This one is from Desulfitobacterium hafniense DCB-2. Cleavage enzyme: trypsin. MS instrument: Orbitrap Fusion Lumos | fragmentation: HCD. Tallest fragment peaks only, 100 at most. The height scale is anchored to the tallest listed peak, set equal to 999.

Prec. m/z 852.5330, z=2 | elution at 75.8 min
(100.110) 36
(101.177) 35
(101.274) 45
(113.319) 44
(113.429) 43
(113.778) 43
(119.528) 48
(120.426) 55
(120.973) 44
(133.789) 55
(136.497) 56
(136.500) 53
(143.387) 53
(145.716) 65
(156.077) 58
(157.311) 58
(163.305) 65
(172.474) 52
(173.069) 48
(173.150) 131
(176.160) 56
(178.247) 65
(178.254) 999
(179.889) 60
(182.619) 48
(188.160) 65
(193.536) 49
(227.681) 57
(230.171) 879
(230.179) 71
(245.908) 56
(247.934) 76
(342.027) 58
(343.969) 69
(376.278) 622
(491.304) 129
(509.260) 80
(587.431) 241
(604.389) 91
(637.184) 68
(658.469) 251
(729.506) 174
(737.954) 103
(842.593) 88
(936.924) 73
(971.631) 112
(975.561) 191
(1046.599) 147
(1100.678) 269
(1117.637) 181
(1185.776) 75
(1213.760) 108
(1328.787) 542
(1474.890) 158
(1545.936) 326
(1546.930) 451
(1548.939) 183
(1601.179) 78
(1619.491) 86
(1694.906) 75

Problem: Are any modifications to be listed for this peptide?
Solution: Yes. Present: a TMT 6/10/11-plex tag on the N-terminus, a TMT 6/10/11-plex tag on K1 and a TMT 6/10/11-plex tag on K9.

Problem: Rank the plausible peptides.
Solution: [TMT6plex]-K[TMT6plex]AALEEIDK[TMT6plex]
P(correct): 99%

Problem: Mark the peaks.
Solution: intact tag at 230.171; y1 at 376.278; y2 at 491.304; b1 at 587.431; y3 at 604.389; b2 at 658.469; b3 at 729.506; b4 at 842.593; b5 at 971.631; y6 at 975.561; y7 at 1046.599; b6 at 1100.678; y8 at 1117.637; b7 at 1213.760; b8 at 1328.787

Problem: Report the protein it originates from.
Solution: Isoleucine--tRNA ligase (ileS, B8FT35), residues 420 to 428.

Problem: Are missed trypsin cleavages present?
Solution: Yes: after K1 (1 in all).

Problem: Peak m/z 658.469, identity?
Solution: It is b2 at m/z 658.469: the first 2 residues (KA), charge 1+.